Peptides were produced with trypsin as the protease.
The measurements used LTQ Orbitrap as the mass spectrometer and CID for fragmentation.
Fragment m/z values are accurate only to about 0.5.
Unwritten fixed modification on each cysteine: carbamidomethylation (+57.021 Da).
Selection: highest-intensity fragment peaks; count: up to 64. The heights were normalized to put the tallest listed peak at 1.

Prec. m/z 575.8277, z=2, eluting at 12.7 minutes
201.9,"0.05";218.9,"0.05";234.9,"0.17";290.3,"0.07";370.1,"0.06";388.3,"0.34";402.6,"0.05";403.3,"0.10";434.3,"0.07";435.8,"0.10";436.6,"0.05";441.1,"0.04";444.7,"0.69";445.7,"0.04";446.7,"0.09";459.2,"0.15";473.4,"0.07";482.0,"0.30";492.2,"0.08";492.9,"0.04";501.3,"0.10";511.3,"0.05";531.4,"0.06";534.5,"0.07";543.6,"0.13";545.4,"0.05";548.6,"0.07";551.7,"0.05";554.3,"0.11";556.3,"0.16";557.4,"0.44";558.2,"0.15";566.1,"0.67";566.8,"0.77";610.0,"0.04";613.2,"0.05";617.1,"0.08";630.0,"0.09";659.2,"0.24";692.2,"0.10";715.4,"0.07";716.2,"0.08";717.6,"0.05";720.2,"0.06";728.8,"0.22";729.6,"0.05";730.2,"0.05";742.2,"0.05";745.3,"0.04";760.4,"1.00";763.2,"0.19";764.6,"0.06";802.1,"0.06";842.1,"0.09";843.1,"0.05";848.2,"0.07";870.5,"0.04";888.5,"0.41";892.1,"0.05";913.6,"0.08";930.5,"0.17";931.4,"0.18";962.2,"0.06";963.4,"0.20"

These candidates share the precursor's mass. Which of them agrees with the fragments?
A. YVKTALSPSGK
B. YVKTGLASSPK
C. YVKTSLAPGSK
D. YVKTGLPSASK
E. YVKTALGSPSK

Answer: C (YVKTSLAPGSK).

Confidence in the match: 99%
Assigned peaks:
* 370.1 = y4-H2O
* 388.3 = y4
* 435.8 = y9-H2O^2
* 444.7 = y9^2
* 459.2 = y5
* 492.2 = b4
* 554.3 = y6-H2O
* 566.8 = parent-H2O^2
* 659.2 = y7
* 692.2 = b6
* 745.3 = b7-H2O
* 760.4 = y8
* 763.2 = b7
* 870.5 = y9-H2O
* 888.5 = y9